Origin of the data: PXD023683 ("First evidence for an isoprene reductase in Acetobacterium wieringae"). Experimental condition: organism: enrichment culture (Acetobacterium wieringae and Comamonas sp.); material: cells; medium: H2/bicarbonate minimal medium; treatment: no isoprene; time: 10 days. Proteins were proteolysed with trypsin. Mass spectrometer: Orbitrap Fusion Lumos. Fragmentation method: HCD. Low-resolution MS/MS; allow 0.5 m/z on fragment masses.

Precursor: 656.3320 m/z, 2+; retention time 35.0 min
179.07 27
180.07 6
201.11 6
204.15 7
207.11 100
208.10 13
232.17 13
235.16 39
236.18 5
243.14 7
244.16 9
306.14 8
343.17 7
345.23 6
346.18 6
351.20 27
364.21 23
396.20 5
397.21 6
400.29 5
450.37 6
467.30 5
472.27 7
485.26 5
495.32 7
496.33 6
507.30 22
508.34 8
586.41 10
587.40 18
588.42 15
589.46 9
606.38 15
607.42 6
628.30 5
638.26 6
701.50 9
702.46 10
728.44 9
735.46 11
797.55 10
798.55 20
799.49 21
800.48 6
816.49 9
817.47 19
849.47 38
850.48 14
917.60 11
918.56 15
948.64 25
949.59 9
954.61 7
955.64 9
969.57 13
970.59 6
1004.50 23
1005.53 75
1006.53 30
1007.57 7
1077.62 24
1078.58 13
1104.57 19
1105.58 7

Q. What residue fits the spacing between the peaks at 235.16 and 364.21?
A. For a gap of 129.05, the match is glutamate (E), with residue mass 129.04.

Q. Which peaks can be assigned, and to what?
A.
y2 +GK	204.15
y3 +F	351.20
y4 +V	450.37
y5 +G	507.30
y6 +V	606.38
y7 +E	735.46
y8 +N	849.47
y9 +V	948.64
y10 +E	1077.62
b2 +SF	235.16
b3 +E	364.21
b3-H2O	346.18
a2	207.11
y5 13C	508.34
y6 13C	607.42
y8 13C	850.48
y9 13C	949.59
y10 13C	1078.58

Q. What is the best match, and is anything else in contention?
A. SFEVNEVGVFGK
Chance of being right: 99%